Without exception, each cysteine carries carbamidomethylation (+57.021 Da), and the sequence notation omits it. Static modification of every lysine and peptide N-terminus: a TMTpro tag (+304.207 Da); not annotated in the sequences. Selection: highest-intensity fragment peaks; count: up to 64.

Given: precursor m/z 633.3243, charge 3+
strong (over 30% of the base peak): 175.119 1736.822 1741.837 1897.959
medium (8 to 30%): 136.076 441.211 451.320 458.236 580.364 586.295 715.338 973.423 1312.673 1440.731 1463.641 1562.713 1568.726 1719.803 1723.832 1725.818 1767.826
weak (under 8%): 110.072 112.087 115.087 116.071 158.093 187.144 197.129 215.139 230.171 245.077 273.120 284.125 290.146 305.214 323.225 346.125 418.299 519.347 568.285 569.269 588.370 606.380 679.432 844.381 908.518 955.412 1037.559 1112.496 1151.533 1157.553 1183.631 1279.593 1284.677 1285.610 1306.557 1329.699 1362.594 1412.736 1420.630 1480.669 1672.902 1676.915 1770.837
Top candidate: ITSYREEEQPADR
How sure: 0.99
Not ruled out: none found
Modified residues: only the fixed ones
Explained intensity: 51%
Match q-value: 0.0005
Termini: one end was not made by the enzyme
Marked peaks:
mz,ion
175.119,y1
290.146,y2
458.236,y4
586.295,y5
715.338,y6
844.381,y7
973.423,y8
1480.669,y12
418.299,b1
519.347,b2
606.380,b3
1183.631,b7
1312.673,b8
1440.731,b9
158.093,y1-NH3
273.120,y2-NH3
441.211,y4-NH3
568.285,y5-H2O
569.269,y5-NH3
955.412,y8-H2O
1112.496,y9-NH3
1362.594,y11-NH3
1463.641,y12-NH3
588.370,b3-H2O
908.518,b5-NH3
1037.559,b6-NH3
1284.677,a8
1412.736,a9
1897.959,p
284.125,int(PAD)
112.087,imm R-NH3
136.076,imm Y
305.214,intact tag

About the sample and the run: This one is from Homo sapiens. The protein sample was treated with trypsin for digestion. Instrument: Q Exactive HF-X. Fragments with a clear isotope pattern were recalculated as singly charged ions.